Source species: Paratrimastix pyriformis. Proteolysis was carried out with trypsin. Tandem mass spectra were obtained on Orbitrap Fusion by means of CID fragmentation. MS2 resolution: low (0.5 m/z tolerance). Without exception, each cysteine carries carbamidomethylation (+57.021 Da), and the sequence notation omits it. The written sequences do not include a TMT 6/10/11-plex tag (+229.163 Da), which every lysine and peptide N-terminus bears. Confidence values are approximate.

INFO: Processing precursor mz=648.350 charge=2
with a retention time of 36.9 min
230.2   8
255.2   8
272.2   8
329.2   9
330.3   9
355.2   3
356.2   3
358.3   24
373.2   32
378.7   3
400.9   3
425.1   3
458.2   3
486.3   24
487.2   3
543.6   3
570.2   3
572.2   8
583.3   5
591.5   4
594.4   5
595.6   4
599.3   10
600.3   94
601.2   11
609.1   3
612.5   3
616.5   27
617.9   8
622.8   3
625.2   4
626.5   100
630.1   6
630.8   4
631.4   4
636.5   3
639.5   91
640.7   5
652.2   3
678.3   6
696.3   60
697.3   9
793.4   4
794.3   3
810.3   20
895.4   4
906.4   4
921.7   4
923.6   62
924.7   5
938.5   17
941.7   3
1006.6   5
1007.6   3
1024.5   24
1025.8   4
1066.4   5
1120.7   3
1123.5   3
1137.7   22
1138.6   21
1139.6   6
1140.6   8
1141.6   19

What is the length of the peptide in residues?
Number of residues: 9.

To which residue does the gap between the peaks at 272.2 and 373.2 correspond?
The distance between the peaks is 101.0, which fits the residue mass of threonine (T), 101.0.

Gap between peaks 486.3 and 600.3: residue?
Observed 114.0, residue mass 114.0, matched to asparagine (N).

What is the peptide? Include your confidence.
* QQNPPETPR (confidence 0.99)

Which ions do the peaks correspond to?
| m/z | ion |
|---|---|
| 272.2 | y2 |
| 373.2 | y3 |
| 599.3 | y5 |
| 696.3 | y6 |
| 810.3 | y7 |
| 938.5 | y8 |
| 358.3 | b1 |
| 486.3 | b2 |
| 600.3 | b3 |
| 923.6 | b6 |
| 1024.5 | b7 |
| 255.2 | y2-NH3 |
| 355.2 | y3-H2O |
| 356.2 | y3-NH3 |
| 678.3 | y6-H2O |
| 793.4 | y7-NH3 |
| 583.3 | b3-NH3 |
| 906.4 | b6-NH3 |
| 1006.6 | b7-H2O |
| 458.2 | a2 |
| 572.2 | a3 |
| 639.5 | precursor-H2O^2 |
| 487.2 | b2 13C |
| 601.2 | b3 13C |
| 924.7 | b6 13C |